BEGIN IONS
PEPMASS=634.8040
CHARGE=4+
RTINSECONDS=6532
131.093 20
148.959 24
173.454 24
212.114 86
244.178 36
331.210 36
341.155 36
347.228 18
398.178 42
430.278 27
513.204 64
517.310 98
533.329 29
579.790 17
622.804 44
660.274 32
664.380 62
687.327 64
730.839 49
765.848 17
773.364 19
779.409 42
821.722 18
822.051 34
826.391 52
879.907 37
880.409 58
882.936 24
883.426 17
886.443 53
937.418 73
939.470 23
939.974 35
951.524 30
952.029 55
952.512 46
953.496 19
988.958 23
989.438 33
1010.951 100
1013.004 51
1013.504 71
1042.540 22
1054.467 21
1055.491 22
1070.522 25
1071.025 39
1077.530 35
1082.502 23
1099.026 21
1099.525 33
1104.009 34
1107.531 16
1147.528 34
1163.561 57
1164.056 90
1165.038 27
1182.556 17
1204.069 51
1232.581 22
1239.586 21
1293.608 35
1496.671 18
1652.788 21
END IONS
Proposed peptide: GHEGDFLIRDSESSPNDFSVSLK
How sure: 99%
Modified residues: none; Chemical formula: C109H166N30O40; Calculated monoisotopic mass: 2535.1878 Da; Bond coverage: 19 of 22; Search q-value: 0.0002; Measured neutral mass: 2535.187 Da; Stretches of unproven order: D10-S11, S14-N16
Peak annotations:
131.093	z1
212.114	c2
244.178	z2
331.210	z3
341.155	c3
347.228	y3
398.178	c4
430.278	z4
513.204	c5
517.310	z5
533.329	y5
622.804	c11^2+
660.274	c6
664.380	z6
687.327	c12^2+
730.839	c13^2+
773.364	c7
779.409	z7
821.722	z22^3+
822.051	z22^3+ iso1
826.391	z15^2+
879.907	c16^2+
880.409	c16^2+ iso1
882.936	z16^2+
886.443	c8
937.418	c17^2+
939.470	z17^2+
939.974	z17^2+ iso1
1010.951	c18^2+
1013.004	z18^2+
1013.504	z18^2+ iso1
1042.540	c9
1054.467	c19^2+
1070.522	z19^2+
1071.025	z19^2+ iso1
1077.530	z10
1099.026	z20^2+
1099.525	z20^2+ iso1
1104.009	c20^2+
1147.528	c21^2+
1163.561	z21^2+
1164.056	z21^2+ iso1
1204.069	c22^2+
1293.608	z12
1496.671	z14+1

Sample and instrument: The sample under study is from Mus musculus. Conditions of this sample: run type: fraction series; strain: C57BL/6; material: hippocampus; extract: synaptosome fraction; treatment: DSSO cross-linking; fraction: SCX fraction 18. Proteins were subjected to digestion with trypsin. These are ETD spectra acquired on LTQ Orbitrap Elite.